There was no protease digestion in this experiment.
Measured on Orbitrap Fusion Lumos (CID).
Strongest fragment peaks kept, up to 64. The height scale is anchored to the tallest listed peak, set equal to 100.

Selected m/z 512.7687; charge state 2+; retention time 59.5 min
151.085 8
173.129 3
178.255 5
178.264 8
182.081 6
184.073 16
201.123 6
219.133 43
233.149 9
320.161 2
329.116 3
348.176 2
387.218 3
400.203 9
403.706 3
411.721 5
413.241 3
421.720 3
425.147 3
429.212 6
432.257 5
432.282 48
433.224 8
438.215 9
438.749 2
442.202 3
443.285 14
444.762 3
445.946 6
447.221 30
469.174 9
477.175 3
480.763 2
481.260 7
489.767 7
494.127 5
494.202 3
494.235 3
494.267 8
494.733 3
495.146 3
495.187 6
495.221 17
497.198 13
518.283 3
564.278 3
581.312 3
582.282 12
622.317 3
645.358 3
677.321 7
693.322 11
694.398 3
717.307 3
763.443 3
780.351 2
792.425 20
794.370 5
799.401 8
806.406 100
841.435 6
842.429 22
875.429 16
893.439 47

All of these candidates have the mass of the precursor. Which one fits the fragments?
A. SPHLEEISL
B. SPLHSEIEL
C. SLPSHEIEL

A. Totals of matched b and y ions: 7 for A, 2 for B and 3 for C.

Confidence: 99%
Fragment ions:
y2: 219.133
b5: 564.278
b6: 693.322
b7: 806.406
b7(2+): 403.706
b8: 893.439
b8(2+): 447.221
y2-18: 201.123
y7-18(2+): 411.721
b8-18: 875.429
b8-18(2+): 438.215